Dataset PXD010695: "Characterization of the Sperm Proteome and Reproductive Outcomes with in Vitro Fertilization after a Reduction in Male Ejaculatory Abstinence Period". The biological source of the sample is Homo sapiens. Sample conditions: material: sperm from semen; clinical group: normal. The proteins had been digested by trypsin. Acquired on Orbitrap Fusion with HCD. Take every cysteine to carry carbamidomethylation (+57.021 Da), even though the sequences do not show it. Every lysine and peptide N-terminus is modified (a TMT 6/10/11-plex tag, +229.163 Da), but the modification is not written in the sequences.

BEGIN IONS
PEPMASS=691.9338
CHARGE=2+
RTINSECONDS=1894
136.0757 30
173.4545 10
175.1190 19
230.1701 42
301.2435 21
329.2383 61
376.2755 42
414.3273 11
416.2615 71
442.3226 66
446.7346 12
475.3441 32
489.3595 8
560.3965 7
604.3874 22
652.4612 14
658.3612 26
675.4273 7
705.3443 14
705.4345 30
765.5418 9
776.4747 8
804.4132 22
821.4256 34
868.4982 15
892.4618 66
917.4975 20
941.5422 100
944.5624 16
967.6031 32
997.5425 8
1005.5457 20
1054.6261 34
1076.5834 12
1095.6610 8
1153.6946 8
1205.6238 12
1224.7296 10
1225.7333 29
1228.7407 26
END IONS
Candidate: VIPLISDAGLR
Reliability: confident, 99%
Molecular formula: C60[13C]4H112N15[15N]O17; Calculated monoisotopic mass: 1381.8496 Da; Explained intensity: 47%; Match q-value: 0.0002; Residues the ladder does not order: P3-L4, S6-D7, A8-G9
Annotation: 175.1190: y(1)+, 230.1701: cleaved tag, 301.2435: a(1)+, 329.2383: b(1)+, 414.3273: a(2)+, 416.2615: y(4)+, 442.3226: b(2)+, 652.4612: b(4)+, 765.5418: b(5)+, 941.5422: y(9)+, 967.6031: b(7)+, 1054.6261: y(10)+, 1095.6610: b(9)+
Probably mixed in: QMTDVLLTPATDALK, charge 3, m/z 692.40; its peaks: 376.2755: y(1)+, 489.3595: y(2)+, 560.3965: y(3)+, 675.4273: y(4)+, 705.3443: b(4)+, 776.4747: y(5)+, 804.4132: b(5)+, 917.4975: b(6)+, 944.5624: y(7)+